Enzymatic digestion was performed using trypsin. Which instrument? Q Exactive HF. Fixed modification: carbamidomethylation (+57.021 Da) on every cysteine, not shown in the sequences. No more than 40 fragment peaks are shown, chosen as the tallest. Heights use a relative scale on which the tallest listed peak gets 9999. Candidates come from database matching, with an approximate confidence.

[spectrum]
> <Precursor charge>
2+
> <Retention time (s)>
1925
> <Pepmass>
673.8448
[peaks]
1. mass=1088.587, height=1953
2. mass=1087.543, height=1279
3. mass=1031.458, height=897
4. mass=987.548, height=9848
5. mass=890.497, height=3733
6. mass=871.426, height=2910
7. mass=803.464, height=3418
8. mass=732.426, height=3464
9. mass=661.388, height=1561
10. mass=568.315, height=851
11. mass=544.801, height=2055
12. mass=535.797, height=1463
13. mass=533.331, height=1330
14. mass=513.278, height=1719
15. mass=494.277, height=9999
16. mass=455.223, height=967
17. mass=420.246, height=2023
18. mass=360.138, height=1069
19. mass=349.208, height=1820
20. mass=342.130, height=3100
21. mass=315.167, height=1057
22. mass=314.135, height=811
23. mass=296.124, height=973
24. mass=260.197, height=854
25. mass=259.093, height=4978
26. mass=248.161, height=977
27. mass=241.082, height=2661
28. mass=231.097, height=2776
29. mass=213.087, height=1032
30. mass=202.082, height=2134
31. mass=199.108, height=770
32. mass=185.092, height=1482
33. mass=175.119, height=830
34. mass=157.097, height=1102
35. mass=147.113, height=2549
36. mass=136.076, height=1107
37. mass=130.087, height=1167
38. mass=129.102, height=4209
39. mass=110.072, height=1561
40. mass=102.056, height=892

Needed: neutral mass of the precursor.
Neutral mass: 1345.675 Da; formula: (m/z − 1.00728) × 2.

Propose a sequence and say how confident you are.
1. EETPSAAQIATTK | firm, 99%

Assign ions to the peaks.
102.06 -> a1; 129.10 -> y1-18; 130.09 -> y1-17; 147.11 -> y1; 157.10 -> internal PS-28; 185.09 -> internal PS; 199.11 -> internal TP; 231.10 -> a2; 241.08 -> b2-18; 248.16 -> y2; 259.09 -> b2; 342.13 -> b3-18; 349.21 -> y3; 360.14 -> b3; 420.25 -> y4; 455.22 -> internal PSAAQ; 494.28 -> y10(2+); 533.33 -> y5; 535.80 -> y11-18(2+); 544.80 -> y11(2+); 661.39 -> y6; 732.43 -> y7; 803.46 -> y8; 890.50 -> y9; 987.55 -> y10; 1088.59 -> y11